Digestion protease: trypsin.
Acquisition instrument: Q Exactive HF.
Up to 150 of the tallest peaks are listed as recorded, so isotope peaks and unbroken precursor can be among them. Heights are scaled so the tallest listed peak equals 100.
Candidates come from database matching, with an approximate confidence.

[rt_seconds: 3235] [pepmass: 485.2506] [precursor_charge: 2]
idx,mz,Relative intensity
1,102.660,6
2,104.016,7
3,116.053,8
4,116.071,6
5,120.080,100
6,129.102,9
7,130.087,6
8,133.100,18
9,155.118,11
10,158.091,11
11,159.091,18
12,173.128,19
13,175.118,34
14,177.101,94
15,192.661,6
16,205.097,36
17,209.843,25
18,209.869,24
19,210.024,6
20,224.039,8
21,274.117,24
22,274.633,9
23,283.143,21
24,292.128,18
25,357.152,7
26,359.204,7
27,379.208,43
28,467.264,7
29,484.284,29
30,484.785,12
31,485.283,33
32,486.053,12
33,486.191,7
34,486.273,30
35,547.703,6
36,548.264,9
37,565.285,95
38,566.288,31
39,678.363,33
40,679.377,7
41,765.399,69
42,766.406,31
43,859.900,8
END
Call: GFSLWGFR [confident]
Modified residues: none
Error: -0.2 ppm
Cleavages seen: 5 of 7
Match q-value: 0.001
Order taken from the database: G1-F2, G6-F7
Peak labels: imm. F 120.08 | y1-NH3 158.09 | imm. W 159.09 | y1 175.12 | a2 177.10 | b2 205.10 | b3-H2O 274.12 | y4-NH3²⁺ 274.63 | y4²⁺ 283.14 | b3 292.13 | y3 379.21 | y4-NH3 548.26 | y4 565.29 | y4 iso1 566.29 | y5 678.36 | y6 765.40 | y6 iso1 766.41